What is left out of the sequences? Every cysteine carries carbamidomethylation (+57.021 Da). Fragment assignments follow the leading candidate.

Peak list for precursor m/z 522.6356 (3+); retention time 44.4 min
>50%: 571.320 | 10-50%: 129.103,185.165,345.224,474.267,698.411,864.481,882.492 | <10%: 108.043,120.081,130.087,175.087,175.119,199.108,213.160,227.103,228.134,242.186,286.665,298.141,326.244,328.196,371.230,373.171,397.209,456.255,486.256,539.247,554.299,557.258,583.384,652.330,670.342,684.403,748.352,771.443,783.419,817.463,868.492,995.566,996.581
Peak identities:
ion	m/z
y1 +R	175.119
y3 +AV	345.224
y4 +E	474.267
y5 +P	571.320
y6 +L	684.403
y7 +S	771.443
y8 +P	868.492
b2 +IV	213.160
b3 +L	326.244
b5 +KE	583.384
b6 +D	698.411
b8 +PS	882.492
b9 +L	995.566
y3-NH3	328.196
y4-H2O	456.255
y5-NH3	554.299
b8-H2O	864.481
a2	185.165
internal PE-CO	199.108
internal PE	227.103
internal LK	242.186
internal PEA	298.141
internal LKE	371.230
internal KED	373.171
internal PEAV	397.209
internal LKED	486.256
Call: IVLKEDPSLPEAVR (prob. 0.99)
PTMs: none
Calculated mass: 1564.8825 Da
Precursor error: +1.6 ppm
Source protein: asparagine--tRNA ligase (SMACR_02218, A0A8S8ZUV0)
Position in protein: 121-134
Protein's organism: Sordaria macrospora
Observed mass: 1564.885 Da
Stretches of unproven order: I1-V2, K4-E5, A12-V13

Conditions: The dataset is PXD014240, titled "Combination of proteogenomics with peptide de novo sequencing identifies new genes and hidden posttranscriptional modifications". Organism of origin: Sordaria macrospora. Sample details: strain: R19027 (wild type); genotype: wild type; genome: PRJNA391581; material: mycelium; time: 7 days; medium: BMM liquid medium; method: trypsin digestion, pH 8. Enzymatic digestion was performed using trypsin.